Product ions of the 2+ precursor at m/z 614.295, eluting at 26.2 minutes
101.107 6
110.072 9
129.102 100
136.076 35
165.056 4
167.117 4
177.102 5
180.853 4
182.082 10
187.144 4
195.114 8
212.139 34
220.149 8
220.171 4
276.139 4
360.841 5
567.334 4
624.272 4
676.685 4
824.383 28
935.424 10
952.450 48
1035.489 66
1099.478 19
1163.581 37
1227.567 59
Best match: KM[Oxidation]QSLRDGNY, confident, 99%
Matched intensity: 51%
Bonds covered: 5 of 9
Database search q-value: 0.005
Taxon: Homo sapiens
Order taken from the database: S4-L5, R6-N9
Peaks accounted for:
m/z 101.107: a1
m/z 136.076: imm Y
m/z 182.082: y1
m/z 212.139: b2-64
m/z 276.139: b2
m/z 624.272: y5
m/z 824.383: y7
m/z 935.424: y8-17
m/z 952.450: y8
m/z 1035.489: y9-64
m/z 1099.478: y9

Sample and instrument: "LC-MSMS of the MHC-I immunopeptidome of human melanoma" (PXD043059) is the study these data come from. Origin (species): Homo sapiens. Sample details: extract: MHC class I immunoprecipitated peptides. No digest: the peptides were measured without adding a protease. Run on orbitrap.